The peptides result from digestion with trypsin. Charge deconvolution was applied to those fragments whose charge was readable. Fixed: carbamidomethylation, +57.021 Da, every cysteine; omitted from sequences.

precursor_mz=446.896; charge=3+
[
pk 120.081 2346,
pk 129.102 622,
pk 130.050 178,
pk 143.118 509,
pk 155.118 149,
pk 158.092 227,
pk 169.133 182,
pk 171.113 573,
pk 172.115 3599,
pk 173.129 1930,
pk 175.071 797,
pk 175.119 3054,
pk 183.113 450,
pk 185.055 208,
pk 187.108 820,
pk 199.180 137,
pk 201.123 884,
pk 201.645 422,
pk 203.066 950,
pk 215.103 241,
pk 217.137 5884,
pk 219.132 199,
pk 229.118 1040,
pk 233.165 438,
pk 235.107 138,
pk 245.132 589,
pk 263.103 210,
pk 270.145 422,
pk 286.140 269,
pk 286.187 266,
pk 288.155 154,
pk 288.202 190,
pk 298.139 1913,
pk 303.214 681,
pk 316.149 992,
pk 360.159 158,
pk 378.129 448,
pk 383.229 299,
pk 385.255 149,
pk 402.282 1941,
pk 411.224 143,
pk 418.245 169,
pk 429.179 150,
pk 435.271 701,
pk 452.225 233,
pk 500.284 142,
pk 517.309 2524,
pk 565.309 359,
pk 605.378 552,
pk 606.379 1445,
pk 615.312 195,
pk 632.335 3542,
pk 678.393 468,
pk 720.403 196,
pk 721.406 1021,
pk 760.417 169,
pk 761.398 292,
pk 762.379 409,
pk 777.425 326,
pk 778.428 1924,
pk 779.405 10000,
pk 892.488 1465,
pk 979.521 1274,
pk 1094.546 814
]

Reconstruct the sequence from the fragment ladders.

From precursor m/z 446.896 and charge 3+, the neutral mass comes to 1337.666 Da.

The y series is read from the C-terminus and starts from water plus a proton (19.018):
y1 175.119: +156.101 = R
y2 303.214: +128.095 = K
y3 402.282: +99.068 = V
y4 517.309: +115.027 = D
y5 632.335: +115.026 = D
y6 779.405: +147.070 = F
y7 892.488: +113.083 = L/I
y8 979.521: +87.033 = S
y9 1094.546: +115.025 = D
Step from the last y ion to MH+: 244.13 = perhaps F + P, or L/I + M (order unknown)

b series (read from the N-terminus; start 1.007, a proton):
b2 245.132: +244.125 = perhaps F + P, or L/I + M (order unknown)
b3 360.159: +115.027 = D

Together the steps give {244.125}DSLFDDVKR, with each open stretch written as its mass. Any L could be I.

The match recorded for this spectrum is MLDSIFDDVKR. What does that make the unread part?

ML weighs 244.125, for the gap of 244.125.
The peptide's calculated mass is 1337.665 Da.

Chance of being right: 0.99
What each peak is: y6 at 779.405; a2 at 217.137; y5 at 632.335; y1 at 175.119; y4 at 517.309; immonium F at 120.081; y3 at 402.282; internal SI-CO at 173.129; internal LDS-H2O at 298.139; y7 at 892.488; y8 at 979.521; internal LD at 229.118; internal LDS at 316.149; internal DS at 203.066; internal SI at 201.123; internal DV-CO at 187.108; y9 at 1094.546; internal DS-CO at 175.071; y2 at 303.214; b2 at 245.132; internal SI-H2O at 183.113; internal FDD at 378.129; y3^2 at 201.645; y6-NH3 at 762.379; y6-H2O at 761.398; y2-NH3 at 286.187; internal DV at 215.103; y1-NH3 at 158.092; internal FD at 263.103; internal DS-H2O at 185.055; y5-NH3 at 615.312; b3 at 360.159; b4-H2O at 429.179; y3-NH3 at 385.255; y4-NH3 at 500.284; internal FD-CO at 235.107